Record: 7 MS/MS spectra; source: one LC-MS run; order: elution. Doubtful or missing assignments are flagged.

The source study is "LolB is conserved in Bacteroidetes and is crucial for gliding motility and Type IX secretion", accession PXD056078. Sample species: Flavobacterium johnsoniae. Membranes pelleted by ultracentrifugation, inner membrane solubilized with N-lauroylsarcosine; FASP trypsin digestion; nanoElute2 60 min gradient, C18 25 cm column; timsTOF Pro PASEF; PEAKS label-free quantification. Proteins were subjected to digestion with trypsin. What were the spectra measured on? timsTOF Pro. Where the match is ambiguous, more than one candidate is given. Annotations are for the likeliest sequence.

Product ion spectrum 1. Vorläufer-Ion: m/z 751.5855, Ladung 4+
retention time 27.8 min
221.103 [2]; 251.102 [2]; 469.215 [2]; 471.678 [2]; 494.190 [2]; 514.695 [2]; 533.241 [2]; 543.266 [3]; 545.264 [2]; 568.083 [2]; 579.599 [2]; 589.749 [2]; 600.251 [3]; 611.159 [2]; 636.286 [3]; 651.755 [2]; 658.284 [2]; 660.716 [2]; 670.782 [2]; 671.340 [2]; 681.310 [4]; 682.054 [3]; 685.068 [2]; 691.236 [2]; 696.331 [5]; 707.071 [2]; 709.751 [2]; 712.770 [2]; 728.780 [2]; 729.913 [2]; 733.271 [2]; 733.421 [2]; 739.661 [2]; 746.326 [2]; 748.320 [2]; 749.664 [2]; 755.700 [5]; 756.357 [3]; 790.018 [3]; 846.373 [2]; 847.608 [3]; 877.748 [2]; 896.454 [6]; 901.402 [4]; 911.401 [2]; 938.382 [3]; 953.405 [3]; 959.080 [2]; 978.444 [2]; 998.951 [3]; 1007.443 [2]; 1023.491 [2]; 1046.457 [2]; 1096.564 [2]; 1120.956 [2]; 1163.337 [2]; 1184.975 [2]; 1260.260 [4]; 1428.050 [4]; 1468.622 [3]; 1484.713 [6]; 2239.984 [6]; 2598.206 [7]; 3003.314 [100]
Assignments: 636.286 [y6], 998.951 [y17^2], 2239.984 [y19 +GW], 1007.443 [b8], 790.018 [b19^3], 1046.457 [b9-18], 589.749 [b10-17^2], 251.102 [a2], 3003.314 [precursor]
Possible identities:
- YDKDIEGWGMTHDDKYIYHSDGTEK - 60%

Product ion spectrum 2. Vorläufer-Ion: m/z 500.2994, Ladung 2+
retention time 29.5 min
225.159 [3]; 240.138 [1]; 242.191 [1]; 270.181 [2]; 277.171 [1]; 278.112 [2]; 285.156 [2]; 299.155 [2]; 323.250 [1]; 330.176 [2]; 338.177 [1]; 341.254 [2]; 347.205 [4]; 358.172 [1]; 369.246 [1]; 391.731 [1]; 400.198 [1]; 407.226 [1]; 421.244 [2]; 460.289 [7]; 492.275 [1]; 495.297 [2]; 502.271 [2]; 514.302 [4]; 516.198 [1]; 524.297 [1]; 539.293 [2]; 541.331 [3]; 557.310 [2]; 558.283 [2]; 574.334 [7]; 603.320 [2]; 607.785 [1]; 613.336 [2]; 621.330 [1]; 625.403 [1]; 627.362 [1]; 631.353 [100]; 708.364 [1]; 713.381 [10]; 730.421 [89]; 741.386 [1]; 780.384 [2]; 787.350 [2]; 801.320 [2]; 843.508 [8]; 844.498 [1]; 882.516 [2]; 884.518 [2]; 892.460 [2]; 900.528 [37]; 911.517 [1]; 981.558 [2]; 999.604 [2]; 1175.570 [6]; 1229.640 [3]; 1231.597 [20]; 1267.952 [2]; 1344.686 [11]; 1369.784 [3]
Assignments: 347.205 [y3 +ATR], 460.289 [y4 +L], 574.334 [y5 +N], 631.353 [y6 +G], 730.421 [y7 +V], 843.508 [y8 +I], 900.528 [y9 +G], 270.181 [b3 +VGI], 369.246 [b4 +V], 330.176 [y3-17], 557.310 [y5-17], 613.336 [y6-18], 882.516 [y9-18], 341.254 [a4], 285.156 [internal-GNL]
Possible identities:
- VGIVGNLATR - 99%

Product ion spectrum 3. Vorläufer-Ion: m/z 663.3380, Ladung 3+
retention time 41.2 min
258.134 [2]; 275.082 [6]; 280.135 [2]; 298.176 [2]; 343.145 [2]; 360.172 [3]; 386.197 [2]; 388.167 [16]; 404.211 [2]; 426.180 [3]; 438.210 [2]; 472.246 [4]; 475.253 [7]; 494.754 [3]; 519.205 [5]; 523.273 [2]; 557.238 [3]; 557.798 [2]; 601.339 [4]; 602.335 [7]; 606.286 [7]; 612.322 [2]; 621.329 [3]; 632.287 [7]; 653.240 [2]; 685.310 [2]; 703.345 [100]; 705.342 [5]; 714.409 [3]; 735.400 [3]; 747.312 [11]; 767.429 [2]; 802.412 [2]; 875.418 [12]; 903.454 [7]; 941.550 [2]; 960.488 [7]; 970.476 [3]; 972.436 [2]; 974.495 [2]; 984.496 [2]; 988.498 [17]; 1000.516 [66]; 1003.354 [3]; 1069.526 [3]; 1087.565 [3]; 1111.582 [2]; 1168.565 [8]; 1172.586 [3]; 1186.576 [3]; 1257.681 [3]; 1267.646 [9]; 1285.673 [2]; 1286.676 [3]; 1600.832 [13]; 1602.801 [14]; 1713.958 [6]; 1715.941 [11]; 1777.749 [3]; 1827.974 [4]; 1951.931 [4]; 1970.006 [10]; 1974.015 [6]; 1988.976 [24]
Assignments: 404.211 [y3 +QEK], 475.253 [y4 +A], 606.286 [y5 +M], 703.345 [y6 +P], 802.412 [y7 +V], 903.454 [y8 +T], 1000.516 [y9 +P], 735.400 [y13^2], 1600.832 [y14 +M], 1713.958 [y15 +L], 1827.974 [y16 +N], 275.082 [b2 +C(+57.02)N], 388.167 [b3 +L], 519.205 [b4 +M], 632.287 [b5 +L], 747.312 [b6 +D], 875.418 [b7 +K], 438.210 [b7^2], 988.498 [b8 +I], 494.754 [b8^2], 1186.576 [b10 +PT], 1285.673 [b11 +V], 386.197 [y3-18], 970.476 [b8-18], 1168.565 [b10-18], 1267.646 [b11-18], 360.172 [a3], 298.176 [internal-PTV], 557.238 [internal-PMAQE], 1286.676 [b11 isotope]
Possible identities:
- C(+57.02)NLMLDKIPTVPMAQEK - 99%

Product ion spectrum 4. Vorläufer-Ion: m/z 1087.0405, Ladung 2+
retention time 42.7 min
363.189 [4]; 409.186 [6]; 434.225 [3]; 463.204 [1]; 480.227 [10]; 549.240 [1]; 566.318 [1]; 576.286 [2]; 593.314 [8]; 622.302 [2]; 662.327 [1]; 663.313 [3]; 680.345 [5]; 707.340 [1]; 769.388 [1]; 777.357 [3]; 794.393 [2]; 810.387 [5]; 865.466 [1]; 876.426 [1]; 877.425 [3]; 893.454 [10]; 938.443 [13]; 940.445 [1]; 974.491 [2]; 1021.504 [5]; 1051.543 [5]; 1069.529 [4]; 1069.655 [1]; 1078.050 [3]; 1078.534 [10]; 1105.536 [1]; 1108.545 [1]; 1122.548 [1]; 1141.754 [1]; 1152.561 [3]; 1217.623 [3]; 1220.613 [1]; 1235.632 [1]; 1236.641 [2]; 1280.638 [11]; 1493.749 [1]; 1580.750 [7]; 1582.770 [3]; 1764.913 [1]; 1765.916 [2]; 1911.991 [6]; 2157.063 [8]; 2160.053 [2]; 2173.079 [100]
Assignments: 363.189 [y3 +SEK], 434.225 [y4 +A], 622.302 [y6 +ST], 810.387 [y8 +ST], 938.443 [y9 +Q], 1051.543 [y10 +I], 1152.561 [y11 +T], 1280.638 [y12 +Q], 1493.749 [y14 +NV], 1580.750 [y15 +S], 1764.913 [y17 +AL], 1911.991 [y18 +F], 409.186 [b3 +NFF], 480.227 [b4 +A], 593.314 [b5 +L], 680.345 [b6 +S], 794.393 [b7 +N], 893.454 [b8 +V], 1021.504 [b9 +Q], 1122.548 [b10 +T], 1235.632 [b11 +I], 463.204 [b4-17], 576.286 [b5-17], 662.327 [b6-18], 663.313 [b6-17], 777.357 [b7-17], 876.426 [b8-17], 1105.536 [b10-17], 1217.623 [b11-18], 1078.050 [precursor-18^2], 1078.534 [precursor-17^2], 2173.079 [precursor], 1765.916 [y17 isotope]
Possible identities:
- NFFALSNVQTIQSTSTASEK - 99%

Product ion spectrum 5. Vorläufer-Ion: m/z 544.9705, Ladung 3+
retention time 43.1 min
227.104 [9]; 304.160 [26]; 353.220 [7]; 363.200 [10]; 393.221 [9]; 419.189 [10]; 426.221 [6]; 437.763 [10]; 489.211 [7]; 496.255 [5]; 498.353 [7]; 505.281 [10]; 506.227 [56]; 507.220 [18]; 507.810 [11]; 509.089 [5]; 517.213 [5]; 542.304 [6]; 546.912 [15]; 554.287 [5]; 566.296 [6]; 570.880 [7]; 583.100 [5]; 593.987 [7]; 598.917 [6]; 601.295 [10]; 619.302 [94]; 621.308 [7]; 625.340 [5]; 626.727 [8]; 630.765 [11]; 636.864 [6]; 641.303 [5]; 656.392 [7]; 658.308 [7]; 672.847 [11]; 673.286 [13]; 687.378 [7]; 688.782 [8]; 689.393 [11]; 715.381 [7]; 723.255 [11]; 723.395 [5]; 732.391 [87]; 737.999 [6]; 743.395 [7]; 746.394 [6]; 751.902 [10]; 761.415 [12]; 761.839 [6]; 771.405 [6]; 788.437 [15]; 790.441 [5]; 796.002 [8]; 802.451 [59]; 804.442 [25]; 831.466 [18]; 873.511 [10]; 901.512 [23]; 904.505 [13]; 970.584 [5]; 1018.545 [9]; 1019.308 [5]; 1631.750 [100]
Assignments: 304.160 [y2 +ER], 419.189 [y3 +D], 506.227 [y4 +S], 619.302 [y5 +L], 732.391 [y6 +L], 831.466 [y7 +V], 802.451 [b7], 901.512 [b8 +V], 507.810 [b9^2 +L], 601.295 [y5-18], 751.902 [y13-17^2], 393.221 [b7-17^2]
Possible identities:
- LFDKLNAVLLSDER - 90%

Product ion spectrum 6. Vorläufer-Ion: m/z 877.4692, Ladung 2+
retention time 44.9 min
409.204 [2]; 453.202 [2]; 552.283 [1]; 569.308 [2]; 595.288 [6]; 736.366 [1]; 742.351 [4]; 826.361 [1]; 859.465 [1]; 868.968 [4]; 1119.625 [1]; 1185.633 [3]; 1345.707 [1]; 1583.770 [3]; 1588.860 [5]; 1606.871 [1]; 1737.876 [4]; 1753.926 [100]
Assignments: 409.204 [y3 +DKF], 595.288 [y4 +W], 742.351 [y5 +F], 1185.633 [y9], 569.308 [b6], 1345.707 [b12], 1588.860 [b14 +DK], 453.202 [b5-17], 552.283 [b6-17], 868.968 [precursor-17^2], 1753.926 [precursor]
Possible identities:
- LGNNAVTTKLFWDKF - 90%

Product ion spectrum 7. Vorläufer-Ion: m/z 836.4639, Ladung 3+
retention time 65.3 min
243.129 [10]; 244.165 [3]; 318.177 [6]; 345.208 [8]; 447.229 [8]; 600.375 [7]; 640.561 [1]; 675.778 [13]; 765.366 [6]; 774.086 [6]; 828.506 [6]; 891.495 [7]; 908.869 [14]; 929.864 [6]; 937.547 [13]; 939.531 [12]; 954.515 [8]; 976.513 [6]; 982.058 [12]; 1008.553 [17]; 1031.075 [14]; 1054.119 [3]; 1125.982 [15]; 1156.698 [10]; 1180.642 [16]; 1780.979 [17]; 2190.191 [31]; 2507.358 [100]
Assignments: 244.165 [y2 +PK], 345.208 [y3 +T], 600.375 [y6 +AAI], 1031.075 [y19^2], 2190.191 [y20 +E], 1180.642 [y22^2 +GI], 318.177 [b3 +FGI], 447.229 [b4 +E], 954.515 [b17^2], 2507.358 [precursor]
Possible identities:
- FGIETSFVDITKLDIVEAAITPK - 90%